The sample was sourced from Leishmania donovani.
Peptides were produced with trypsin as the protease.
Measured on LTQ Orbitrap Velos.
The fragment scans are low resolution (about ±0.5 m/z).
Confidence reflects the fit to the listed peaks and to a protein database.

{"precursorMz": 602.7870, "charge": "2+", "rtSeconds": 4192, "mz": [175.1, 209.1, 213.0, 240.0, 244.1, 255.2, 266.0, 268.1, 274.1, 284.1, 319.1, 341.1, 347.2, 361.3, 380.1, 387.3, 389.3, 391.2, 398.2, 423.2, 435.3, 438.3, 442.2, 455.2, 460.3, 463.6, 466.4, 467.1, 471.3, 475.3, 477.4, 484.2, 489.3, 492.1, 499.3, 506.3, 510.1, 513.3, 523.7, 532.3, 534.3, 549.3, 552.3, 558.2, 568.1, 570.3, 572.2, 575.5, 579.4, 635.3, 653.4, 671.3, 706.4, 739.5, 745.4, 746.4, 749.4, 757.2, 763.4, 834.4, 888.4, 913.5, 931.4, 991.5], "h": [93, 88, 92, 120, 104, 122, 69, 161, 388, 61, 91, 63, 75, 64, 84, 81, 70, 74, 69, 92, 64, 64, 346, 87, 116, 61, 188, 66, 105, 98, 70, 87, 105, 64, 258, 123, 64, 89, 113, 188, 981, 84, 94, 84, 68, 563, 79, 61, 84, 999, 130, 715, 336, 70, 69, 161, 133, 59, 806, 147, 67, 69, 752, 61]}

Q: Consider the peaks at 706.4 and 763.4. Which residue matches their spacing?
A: The observed gap, 57.0, agrees with the residue mass of glycine (G), 57.0.

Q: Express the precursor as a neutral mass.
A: M = (m/z − 1.00728) × 2 = 1203.559 Da.

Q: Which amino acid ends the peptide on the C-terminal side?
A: Arginine, symbol R.

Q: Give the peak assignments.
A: 175.1 -> y1 | 274.1 -> b3 | 442.2 -> b5 | 466.4 -> y9^2+ | 499.3 -> b6 | 523.7 -> y10^2+ | 534.3 -> y4 | 552.3 -> b7-18 | 570.3 -> b7 | 635.3 -> y5 | 671.3 -> b8 | 706.4 -> y6 | 745.4 -> y7-18 | 746.4 -> y7-17 | 763.4 -> y7 | 834.4 -> y8 | 913.5 -> y9-18 | 931.4 -> y9

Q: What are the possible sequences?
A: SADPAGATPFDR [99%]